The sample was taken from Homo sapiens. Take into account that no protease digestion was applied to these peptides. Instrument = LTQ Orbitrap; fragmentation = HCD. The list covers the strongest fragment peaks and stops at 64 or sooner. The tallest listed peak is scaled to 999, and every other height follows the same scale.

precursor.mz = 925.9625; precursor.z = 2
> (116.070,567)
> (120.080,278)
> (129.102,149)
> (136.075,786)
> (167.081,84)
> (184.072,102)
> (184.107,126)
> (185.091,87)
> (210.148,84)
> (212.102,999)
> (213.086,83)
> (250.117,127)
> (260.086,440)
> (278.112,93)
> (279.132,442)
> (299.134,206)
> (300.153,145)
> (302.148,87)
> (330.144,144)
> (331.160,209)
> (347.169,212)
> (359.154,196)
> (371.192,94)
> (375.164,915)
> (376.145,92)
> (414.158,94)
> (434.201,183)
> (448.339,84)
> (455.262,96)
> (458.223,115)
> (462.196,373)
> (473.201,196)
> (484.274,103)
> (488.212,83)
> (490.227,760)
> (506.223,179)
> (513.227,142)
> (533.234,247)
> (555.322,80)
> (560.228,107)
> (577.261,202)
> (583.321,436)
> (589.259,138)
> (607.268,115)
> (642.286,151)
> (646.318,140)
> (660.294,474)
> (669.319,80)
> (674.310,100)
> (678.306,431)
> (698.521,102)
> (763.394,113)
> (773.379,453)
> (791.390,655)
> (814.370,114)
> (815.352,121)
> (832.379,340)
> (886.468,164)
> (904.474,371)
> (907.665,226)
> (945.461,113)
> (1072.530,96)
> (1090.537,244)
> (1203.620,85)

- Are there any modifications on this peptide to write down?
  No, none.

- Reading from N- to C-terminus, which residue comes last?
  Proline, symbol P.

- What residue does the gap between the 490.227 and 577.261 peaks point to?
  The distance between the peaks is 87.034, which fits the residue mass of serine (S), 87.032.

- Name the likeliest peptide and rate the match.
  SGDVFTALIGEIASPNYP - 0.99

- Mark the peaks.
  116.070,y1 +P
279.132,y2 +Y
490.227,y4 +PN
577.261,y5 +S
260.086,b3 +SGD
359.154,b4 +V
506.223,b5 +F
607.268,b6 +T
678.306,b7 +A
791.390,b8 +L
904.474,b9 +I
1090.537,b11 +GE
1203.620,b12 +I
375.164,y3-H2O
376.145,y3-NH3
473.201,y4-NH3
560.228,y5-NH3
488.212,b5-H2O
589.259,b6-H2O
660.294,b7-H2O
773.379,b8-H2O
886.468,b9-H2O
1072.530,b11-H2O
331.160,a4
763.394,a8
167.081,int SP-H2O
184.107,int PN-CO
185.091,int SP
212.102,int PN
250.117,int NY-CO
278.112,int NY
299.134,int SPN
300.153,int IGE
371.192,int GEIA
462.196,int SPNY
120.080,immonium F
136.075,immonium Y

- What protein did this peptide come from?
  Complement C1s subcomponent (C1S, P09871), residues 176 to 193.

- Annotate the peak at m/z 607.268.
  What appears at m/z 607.268 is b6, namely the first 6 residues (SGDVFT), charge 1+.